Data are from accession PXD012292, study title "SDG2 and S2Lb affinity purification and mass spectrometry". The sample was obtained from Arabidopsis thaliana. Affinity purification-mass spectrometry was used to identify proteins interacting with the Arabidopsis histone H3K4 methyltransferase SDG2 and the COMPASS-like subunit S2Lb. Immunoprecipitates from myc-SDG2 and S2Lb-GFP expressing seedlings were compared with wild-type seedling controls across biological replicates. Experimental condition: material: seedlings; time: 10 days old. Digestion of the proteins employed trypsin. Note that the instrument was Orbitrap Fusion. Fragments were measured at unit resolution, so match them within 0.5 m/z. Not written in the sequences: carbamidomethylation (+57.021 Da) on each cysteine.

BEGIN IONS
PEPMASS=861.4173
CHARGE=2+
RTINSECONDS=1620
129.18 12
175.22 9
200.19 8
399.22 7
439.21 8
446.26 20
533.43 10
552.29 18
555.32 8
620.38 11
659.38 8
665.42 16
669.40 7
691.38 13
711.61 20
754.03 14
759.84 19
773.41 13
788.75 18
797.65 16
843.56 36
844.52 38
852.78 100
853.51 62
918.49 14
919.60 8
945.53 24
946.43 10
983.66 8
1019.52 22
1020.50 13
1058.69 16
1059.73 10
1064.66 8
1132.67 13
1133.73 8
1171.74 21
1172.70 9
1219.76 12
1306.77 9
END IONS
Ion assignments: 446.26 y4 | 533.43 y5 | 620.38 y6 | 691.38 y7 | 918.49 y9 | 1019.52 y10 | 1132.67 y11 | 1219.76 y12 | 1306.77 y13 | 711.61 y14++ | 797.65 y16++ | 200.19 b2 | 129.18 y1-H2O | 399.22 b4-NH3 | 852.78 precursor-H2O++ | 919.60 y9 isotope | 1020.50 y10 isotope | 1133.73 y11 isotope
Shortlist: {"QATDSSLTVQASSPSDK": "99%"}
Mods: none; Theoretical neutral mass: 1720.8115 Da; Error: +4.9 ppm; Bonds covered: 12 of 16; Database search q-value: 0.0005; Neutral mass: 1720.820 Da